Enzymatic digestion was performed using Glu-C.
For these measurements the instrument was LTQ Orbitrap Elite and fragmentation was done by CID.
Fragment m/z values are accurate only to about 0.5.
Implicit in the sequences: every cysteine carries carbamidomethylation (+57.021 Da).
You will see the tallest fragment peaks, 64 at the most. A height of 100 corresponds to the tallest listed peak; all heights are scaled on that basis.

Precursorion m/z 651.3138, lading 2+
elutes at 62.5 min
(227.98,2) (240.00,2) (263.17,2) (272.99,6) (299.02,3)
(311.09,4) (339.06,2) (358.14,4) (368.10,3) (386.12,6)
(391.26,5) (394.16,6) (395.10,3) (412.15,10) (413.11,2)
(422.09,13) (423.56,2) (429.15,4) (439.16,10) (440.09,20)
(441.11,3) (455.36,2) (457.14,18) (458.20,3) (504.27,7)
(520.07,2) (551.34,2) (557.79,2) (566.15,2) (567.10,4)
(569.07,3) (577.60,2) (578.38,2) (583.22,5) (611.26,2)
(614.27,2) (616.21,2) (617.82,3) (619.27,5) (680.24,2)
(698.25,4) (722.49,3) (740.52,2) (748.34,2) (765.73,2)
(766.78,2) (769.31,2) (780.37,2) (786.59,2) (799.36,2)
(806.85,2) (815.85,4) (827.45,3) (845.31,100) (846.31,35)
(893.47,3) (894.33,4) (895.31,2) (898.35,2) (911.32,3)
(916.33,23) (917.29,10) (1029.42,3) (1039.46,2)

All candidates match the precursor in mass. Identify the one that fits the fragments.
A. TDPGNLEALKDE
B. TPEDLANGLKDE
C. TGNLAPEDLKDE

Which one? C, TGNLAPEDLKDE.

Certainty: very strong, 99%
Fragment ions: 845.31: y7; 846.31: y7 13C; 916.33: y8; 440.09: b5-NH3; 457.14: b5; 439.16: b5-H2O; 917.29: y8 13C; 504.27: y4; 272.99: b3; 386.12: b4; 619.27: y5; 391.26: y3; 429.15: a5; 894.33: b9-NH3; 358.14: a4; 441.11: b5-NH3 13C; 1029.42: y9; 458.20: b5 13C; 368.10: b4-H2O; 911.32: b9; 1039.46: b10; 895.31: b9-NH3 13C; 898.35: y8-H2O